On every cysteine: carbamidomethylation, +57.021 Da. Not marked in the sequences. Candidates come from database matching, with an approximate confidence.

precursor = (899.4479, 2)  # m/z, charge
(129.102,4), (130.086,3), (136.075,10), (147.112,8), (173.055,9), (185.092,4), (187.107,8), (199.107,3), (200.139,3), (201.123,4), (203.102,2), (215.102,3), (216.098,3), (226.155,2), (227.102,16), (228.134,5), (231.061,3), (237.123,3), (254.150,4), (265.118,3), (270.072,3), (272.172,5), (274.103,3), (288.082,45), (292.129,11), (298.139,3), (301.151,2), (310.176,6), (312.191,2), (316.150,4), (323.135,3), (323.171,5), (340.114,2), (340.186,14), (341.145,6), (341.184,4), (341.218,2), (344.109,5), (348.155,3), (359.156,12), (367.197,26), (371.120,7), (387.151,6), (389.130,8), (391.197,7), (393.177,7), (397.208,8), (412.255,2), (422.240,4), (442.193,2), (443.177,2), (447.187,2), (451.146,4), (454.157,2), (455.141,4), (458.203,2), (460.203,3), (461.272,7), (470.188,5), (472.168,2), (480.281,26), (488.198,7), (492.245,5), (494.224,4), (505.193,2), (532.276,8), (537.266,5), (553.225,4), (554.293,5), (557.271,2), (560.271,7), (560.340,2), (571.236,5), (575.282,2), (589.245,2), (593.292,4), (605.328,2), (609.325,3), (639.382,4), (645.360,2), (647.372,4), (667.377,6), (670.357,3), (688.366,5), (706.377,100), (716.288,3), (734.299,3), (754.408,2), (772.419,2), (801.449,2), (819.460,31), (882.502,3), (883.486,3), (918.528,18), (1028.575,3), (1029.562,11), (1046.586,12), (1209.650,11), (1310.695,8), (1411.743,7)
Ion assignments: 147.112 y1 +K; 310.176 y2 +Y; 367.197 y3 +G; 480.281 y4 +I; 609.325 y5 +E; 706.377 y6 +P; 819.460 y7 +L; 918.528 y8 +V; 1046.586 y9 +Q; 1209.650 y10 +Y; 605.328 y10++; 1310.695 y11 +T; 1411.743 y12 +T; 173.055 b2 +GD; 288.082 b3 +D; 387.151 b4 +V; 488.198 b5 +T; 589.245 b6 +T; 129.102 y1-H2O; 130.086 y1-NH3; 688.366 y6-H2O; 801.449 y7-H2O; 1028.575 y9-H2O; 1029.562 y9-NH3; 270.072 b3-H2O; 470.188 b5-H2O; 571.236 b6-H2O; 734.299 b7-H2O; 359.156 a4; 460.203 a5; 185.092 internal-TT-H2O; 187.107 internal-DV-CO; 199.107 internal-PE-CO; 200.139 internal-QV-CO; 201.123 internal-VT; 203.102 internal-TT; 215.102 internal-DV; 227.102 internal-PE; 228.134 internal-QV; 231.061 internal-DD; 237.123 internal-TY-CO; 265.118 internal-TY; 292.129 internal-YQ; 298.139 internal-DVT-H2O; 316.150 internal-DVT; 340.186 internal-LPE; 341.218 internal-QVL; 391.197 internal-YQV; 393.177 internal-TYQ; 397.208 internal-PEIG; 492.245 internal-TYQV; 494.224 internal-TTYQ; 560.271 internal-PEIGY; 136.075 immonium Y
Peptide candidates:
1) GDDVTTYQVLPEIGYK (prob. 99%)
Modified residues: none
Formula: C81H124N18O28
Explained intensity: 76%
Backbone bonds with an ion: 14 of 15
Measured neutral mass: 1796.881 Da
Order taken from the database: G1-D2

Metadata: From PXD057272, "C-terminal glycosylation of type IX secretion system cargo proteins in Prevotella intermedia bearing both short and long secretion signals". Organism of origin: Prevotella intermedia ATCC 25611 = DSM 20706. Recorded for this sample: strain: ATCC 25611; medium: brain-heart infusion and tryptic soy broth with hemin, vitamin K and cysteine; time: 24 h growth. Protease: trypsin. The instrument in this experiment was Orbitrap Fusion Lumos.